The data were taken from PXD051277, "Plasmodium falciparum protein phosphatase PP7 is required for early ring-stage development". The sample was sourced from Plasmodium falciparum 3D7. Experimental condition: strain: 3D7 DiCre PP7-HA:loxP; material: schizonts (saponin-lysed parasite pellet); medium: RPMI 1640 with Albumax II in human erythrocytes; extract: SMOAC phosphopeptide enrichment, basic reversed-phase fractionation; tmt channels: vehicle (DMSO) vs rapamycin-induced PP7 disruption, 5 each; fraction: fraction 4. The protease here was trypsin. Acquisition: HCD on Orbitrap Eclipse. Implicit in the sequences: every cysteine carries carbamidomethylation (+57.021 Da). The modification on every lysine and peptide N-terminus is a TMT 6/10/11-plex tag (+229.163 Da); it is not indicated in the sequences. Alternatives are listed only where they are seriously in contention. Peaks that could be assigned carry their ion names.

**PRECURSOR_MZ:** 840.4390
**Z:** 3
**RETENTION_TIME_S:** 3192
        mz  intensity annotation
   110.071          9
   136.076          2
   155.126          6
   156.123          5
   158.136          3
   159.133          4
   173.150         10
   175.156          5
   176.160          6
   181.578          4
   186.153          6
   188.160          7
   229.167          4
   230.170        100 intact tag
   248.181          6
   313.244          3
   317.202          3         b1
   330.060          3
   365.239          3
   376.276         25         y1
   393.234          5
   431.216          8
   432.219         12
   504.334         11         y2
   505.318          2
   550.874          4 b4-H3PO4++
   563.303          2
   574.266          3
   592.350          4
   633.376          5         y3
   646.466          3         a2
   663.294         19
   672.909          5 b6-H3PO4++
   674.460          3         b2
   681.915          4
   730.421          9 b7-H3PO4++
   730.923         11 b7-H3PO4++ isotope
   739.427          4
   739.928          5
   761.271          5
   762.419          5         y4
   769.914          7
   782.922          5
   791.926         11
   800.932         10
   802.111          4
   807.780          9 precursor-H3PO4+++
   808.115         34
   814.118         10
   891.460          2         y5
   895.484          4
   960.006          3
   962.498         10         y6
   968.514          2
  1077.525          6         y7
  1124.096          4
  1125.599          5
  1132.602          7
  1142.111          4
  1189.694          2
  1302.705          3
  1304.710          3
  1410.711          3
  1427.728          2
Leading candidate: SKKS(ph)EDDAEEEQK (prob. 0.98)
Formula: C92[13C]16H180N21[15N]4O40P
Theoretical neutral mass: 2518.2975 Da
Protein match: YL1 nuclear protein, putative (PF3D7_1464000, Q8IKJ7)
Protein positions: 229-241
Organism: Plasmodium falciparum